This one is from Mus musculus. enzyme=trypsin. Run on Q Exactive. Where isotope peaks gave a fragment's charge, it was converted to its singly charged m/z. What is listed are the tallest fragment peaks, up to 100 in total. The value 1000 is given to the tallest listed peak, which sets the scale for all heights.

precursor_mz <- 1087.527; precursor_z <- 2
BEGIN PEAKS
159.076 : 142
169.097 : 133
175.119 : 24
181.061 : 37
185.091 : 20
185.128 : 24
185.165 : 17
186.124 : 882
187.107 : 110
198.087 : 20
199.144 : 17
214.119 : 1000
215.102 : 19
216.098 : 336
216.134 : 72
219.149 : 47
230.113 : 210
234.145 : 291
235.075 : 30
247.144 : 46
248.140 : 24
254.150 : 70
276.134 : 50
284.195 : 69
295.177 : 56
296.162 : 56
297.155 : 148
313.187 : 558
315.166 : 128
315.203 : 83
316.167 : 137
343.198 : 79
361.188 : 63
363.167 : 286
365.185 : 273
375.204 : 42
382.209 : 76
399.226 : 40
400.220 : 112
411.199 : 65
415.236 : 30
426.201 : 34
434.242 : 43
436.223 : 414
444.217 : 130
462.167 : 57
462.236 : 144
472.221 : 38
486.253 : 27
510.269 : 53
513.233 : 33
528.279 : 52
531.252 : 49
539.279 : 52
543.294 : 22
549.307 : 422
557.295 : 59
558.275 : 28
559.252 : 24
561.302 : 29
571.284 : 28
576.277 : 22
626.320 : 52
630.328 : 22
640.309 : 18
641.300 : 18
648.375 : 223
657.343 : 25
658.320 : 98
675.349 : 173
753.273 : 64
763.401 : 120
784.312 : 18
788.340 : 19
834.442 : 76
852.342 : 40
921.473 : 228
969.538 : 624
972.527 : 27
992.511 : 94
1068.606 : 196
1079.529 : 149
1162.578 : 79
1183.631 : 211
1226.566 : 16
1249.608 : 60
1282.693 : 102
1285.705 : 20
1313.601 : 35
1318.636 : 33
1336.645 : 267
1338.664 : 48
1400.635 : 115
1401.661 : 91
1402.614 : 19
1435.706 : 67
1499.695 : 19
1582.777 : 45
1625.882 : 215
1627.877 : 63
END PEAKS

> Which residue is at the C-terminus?
That is lysine (K).

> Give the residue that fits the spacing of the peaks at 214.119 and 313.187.
Observed difference: 99.068. Matching residue: valine (V). Residue mass: 99.068.

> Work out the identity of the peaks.
y2+	234.145
y3+	365.185
y4+	436.223
y5+	549.307
y6+	648.375
y7+	763.401
y8+	834.442
y9+	921.473
y10+	992.511
y11+	1079.529
y12+	1226.566
y13+	1313.601
y14+	1400.635
y15+	1499.695
b2+	214.119
b3+	313.187
b4+	400.220
b5+	528.279
b6+	675.349
y2-H2O+	216.134
y12-CH4SO+	1162.578
y13-CH4SO+	1249.608
y14-CH4SO+	1336.645
y15-CH4SO+	1435.706
y16-CH4SO+	1582.777
b3-H2O+	295.177
b3-NH3+	296.162
b4-H2O+	382.209
b5-H2O+	510.269
b6-H2O+	657.343
b6-NH3+	658.320
a2+	186.124
internal-SA	159.076
internal-VS-H2O	169.097
internal-LA	185.128
internal-VS	187.107
internal-SQ-H2O	198.087
internal-VV	199.144
internal-DV	215.102
internal-SQ	216.098
internal-FV-CO	219.149
internal-ASA	230.113
internal-SM(ox)	235.075
internal-FV	247.144
internal-QF-CO	248.140
internal-QF	276.134
internal-VLA	284.195
internal-VSQ-H2O	297.155
internal-VSQ	315.166
internal-LAM	316.167
internal-SQF	363.167
internal-QFV	375.204
internal-ADVL	399.226
internal-VLAM	415.236
internal-VSQF	462.236

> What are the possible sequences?
NVVSQFVSSM(ox)SASADVLAMSK [0.99]

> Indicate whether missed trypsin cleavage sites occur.
There are none.